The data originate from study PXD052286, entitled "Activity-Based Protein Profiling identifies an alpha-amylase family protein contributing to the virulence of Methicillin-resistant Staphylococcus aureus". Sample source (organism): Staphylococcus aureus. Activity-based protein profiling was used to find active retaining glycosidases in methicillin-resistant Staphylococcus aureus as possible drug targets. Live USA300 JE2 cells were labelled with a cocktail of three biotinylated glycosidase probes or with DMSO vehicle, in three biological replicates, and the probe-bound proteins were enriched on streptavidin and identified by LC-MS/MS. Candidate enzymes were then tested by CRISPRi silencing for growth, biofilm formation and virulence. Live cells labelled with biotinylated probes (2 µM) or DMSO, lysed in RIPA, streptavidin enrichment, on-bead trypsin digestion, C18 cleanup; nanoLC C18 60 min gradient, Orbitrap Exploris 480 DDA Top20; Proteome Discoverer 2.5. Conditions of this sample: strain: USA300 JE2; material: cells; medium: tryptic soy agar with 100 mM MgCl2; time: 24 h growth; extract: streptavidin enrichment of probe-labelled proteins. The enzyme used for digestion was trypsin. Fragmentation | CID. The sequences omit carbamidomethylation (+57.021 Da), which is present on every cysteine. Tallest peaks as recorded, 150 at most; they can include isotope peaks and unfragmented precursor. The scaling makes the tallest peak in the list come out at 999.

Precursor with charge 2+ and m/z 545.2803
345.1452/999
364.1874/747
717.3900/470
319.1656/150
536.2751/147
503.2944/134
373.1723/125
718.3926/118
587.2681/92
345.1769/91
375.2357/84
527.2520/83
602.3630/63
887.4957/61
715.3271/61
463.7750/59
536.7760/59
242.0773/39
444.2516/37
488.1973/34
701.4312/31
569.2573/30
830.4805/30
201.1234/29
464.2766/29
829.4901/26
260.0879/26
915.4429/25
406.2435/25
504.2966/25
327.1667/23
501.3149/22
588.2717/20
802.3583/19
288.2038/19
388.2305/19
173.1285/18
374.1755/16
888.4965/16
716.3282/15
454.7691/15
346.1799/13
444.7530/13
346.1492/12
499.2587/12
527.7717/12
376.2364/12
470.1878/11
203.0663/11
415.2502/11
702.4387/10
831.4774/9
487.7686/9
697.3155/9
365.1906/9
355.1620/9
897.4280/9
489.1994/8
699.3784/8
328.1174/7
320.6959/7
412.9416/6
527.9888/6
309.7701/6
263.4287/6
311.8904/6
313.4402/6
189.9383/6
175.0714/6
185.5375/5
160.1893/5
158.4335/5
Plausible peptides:
1. DSGIDVQSLR (almost certain)
Chemical formula: C44H76N14O18; Theoretical neutral mass: 1088.5462 Da; Precursor error: -0.1 ppm; Intensity explained: 45%; Bonds covered: 9 of 9; From protein: Glycerol kinase (glpK, P63741); Location: 397-406; Residues whose order the peaks leave open: none
Assigned peaks: 175.0714 a2, 203.0663 b2, 242.0773 b3-H2O, 260.0879 b3, 288.2038 y2, 345.1769 a4, 346.1799 a4 isotope, 355.1620 b4-H2O, 373.1723 b4, 374.1755 b4 isotope, 375.2357 y3, 376.2364 y3 isotope, 444.2516 y8 2+, 444.7530 y8 2+ isotope, 470.1878 b5-H2O, 487.7686 y9 2+, 488.1973 b5, 489.1994 b5 isotope, 503.2944 y4, 504.2966 y4 isotope, 536.2751 precursor-H2O 2+, 536.7760 precursor-H2O 2+ isotope, 569.2573 b6-H2O, 587.2681 b6, 588.2717 b6 isotope, 602.3630 y5, 697.3155 b7-H2O, 699.3784 y6-H2O, 715.3271 b7, 716.3282 b7 isotope, 717.3900 y6, 718.3926 y6 isotope, 802.3583 b8, 830.4805 y7, 831.4774 y7 isotope, 887.4957 y8, 888.4965 y8 isotope, 897.4280 b9-H2O, 915.4429 b9